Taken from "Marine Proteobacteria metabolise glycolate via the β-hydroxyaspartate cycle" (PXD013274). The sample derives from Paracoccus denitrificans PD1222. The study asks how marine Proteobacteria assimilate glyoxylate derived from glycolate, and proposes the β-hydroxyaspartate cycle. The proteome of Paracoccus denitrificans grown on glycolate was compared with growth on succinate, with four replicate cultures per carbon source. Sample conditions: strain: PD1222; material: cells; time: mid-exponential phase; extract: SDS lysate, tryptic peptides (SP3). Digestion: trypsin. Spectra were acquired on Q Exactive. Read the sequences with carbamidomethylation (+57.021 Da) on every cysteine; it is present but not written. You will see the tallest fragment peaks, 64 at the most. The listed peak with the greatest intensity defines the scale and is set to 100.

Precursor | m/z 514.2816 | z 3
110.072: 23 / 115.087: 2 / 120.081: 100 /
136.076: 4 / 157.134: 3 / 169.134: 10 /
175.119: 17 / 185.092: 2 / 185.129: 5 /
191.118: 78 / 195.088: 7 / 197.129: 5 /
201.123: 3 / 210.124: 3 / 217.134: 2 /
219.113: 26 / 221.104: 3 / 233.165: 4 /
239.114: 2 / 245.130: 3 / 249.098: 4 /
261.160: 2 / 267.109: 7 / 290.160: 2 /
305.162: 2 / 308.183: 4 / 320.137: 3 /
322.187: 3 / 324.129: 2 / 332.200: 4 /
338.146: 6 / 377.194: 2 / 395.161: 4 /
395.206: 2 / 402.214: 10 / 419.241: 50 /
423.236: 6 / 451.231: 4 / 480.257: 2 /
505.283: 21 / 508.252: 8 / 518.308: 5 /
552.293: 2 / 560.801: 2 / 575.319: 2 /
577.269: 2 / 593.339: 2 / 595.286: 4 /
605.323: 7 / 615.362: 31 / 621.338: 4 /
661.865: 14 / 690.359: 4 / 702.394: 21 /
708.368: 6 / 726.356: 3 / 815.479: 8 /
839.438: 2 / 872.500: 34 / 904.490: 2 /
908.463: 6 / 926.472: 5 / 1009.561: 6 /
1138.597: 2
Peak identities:
mz,ion
110.072,imm. H
120.081,imm. F
157.134,int. LA-CO
169.134,int. PV-CO
175.119,y1
185.092,int. SP
185.129,int. LA
191.118,a2
195.088,int. HG
197.129,int. PV
201.123,int. LS
210.124,y3²⁺
217.134,int. PF-CO
219.113,b2
233.165,int. FL-CO
239.114,int. EH-CO
245.130,int. PF
249.098,int. EH-H2O
261.160,int. FL
267.109,int. EH
305.162,y2-NH3
308.183,y5²⁺
320.137,int. AEH-H2O
322.187,y2
324.129,int. EHG
332.200,b3
338.146,int. AEH
395.206,int. HGLS
402.214,y3-NH3
419.241,y3
451.231,int. LAEH
505.283,y9²⁺
518.308,y4
560.801,y10-H2O²⁺
605.323,y11²⁺
615.362,y5
661.865,y12²⁺
702.394,y6
726.356,b7
815.479,y7
839.438,b8
872.500,y8
908.463,b9-H2O
926.472,b9
1009.561,y9
1138.597,y10
Potential peptides:
1. AFLAEHGLSPVPFR - very strong, 99%
Modifications: none; Molecular formula: C73H109N19O18; Calculated mass: 1539.8198 Da; Precursor mass error: +2.1 ppm; Bond coverage: 12 of 13; Protein: ATP-dependent carboxylate-amine ligase domain protein, ATP-grasp (Pden_3552, A1B7X8); Residues: 110-123